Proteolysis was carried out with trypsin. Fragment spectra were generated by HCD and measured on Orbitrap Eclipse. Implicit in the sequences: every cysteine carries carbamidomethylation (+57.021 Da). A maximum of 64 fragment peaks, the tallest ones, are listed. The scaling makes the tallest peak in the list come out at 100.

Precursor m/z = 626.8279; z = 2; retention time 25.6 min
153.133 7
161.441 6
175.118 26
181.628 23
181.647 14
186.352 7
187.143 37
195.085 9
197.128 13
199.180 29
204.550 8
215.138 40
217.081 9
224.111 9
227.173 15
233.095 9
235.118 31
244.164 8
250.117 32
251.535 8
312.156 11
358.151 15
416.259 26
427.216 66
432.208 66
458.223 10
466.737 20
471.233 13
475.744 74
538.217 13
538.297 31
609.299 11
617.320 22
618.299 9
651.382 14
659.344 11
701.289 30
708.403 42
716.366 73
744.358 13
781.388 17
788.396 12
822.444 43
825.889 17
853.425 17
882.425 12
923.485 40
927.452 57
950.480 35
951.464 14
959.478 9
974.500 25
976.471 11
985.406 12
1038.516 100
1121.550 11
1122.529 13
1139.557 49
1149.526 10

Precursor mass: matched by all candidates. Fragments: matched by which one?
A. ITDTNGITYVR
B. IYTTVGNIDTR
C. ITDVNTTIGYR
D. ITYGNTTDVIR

ITDTNGITYVR, labeled A. Matches among the b and y ions: 9 for A, 2 for B, 5 for C and 4 for D.

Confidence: 0.99
Ion assignments: 175.118 y_1; 187.143 a_2; 197.128 b_2-H2O; 215.138 b_2; 312.156 b_3-H2O; 538.297 y_4; 651.382 y_5; 708.403 y_6; 822.444 y_7; 923.485 y_8; 1038.516 y_9; 1121.550 y_10-H2O; 1122.529 y_10-NH3; 1139.557 y_10